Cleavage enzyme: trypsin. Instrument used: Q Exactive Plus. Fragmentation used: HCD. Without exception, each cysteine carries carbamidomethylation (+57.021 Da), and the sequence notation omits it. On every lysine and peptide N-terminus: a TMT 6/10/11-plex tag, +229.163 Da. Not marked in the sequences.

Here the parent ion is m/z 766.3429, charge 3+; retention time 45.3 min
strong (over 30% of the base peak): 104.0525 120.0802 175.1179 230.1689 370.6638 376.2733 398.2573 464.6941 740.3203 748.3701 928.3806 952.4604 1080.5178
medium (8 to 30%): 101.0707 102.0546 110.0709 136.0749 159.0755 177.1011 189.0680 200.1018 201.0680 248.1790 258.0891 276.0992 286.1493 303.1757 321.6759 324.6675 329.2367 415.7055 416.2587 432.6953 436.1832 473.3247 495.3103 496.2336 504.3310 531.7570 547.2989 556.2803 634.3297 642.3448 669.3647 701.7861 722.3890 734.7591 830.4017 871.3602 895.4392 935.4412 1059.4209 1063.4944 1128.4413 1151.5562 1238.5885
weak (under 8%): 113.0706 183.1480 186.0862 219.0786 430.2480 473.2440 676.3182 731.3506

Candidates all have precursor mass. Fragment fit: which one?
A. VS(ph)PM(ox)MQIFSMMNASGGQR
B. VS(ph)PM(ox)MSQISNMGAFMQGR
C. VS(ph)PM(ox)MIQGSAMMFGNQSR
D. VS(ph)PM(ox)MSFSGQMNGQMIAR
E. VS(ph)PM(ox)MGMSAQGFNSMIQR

E, which is VS(ph)PM(ox)MGMSAQGFNSMIQR.

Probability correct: 99%
Interpreted peaks: 101.0707 -> imm Q, 104.0525 -> imm M, 120.0802 -> imm F, 159.0755 -> SA internal, 175.1179 -> y1, 186.0862 -> QG internal, 189.0680 -> MG internal, 200.1018 -> AQ internal, 201.0680 -> MS-18 internal, 219.0786 -> MS internal, 230.1689 -> tag ion, 258.0891 -> GMS-18 internal, 276.0992 -> GMS internal, 286.1493 -> y2-17, 303.1757 -> y2, 329.2367 -> b1, 398.2573 -> b2-98, 416.2587 -> y3, 495.3103 -> b3-98, 496.2336 -> b2, 531.7570 -> y9-18^2, 547.2989 -> y4, 634.3297 -> y5, 642.3448 -> b4-98, 676.3182 -> y12-18^2, 731.3506 -> y6-17, 740.3203 -> b4, 748.3701 -> y6, 830.4017 -> b6-98, 871.3602 -> b5, 895.4392 -> y7, 928.3806 -> b6, 935.4412 -> y8-17, 952.4604 -> y8, 1059.4209 -> b7, 1063.4944 -> y9-17, 1080.5178 -> y9, 1128.4413 -> b8-18, 1151.5562 -> y10, 1238.5885 -> y11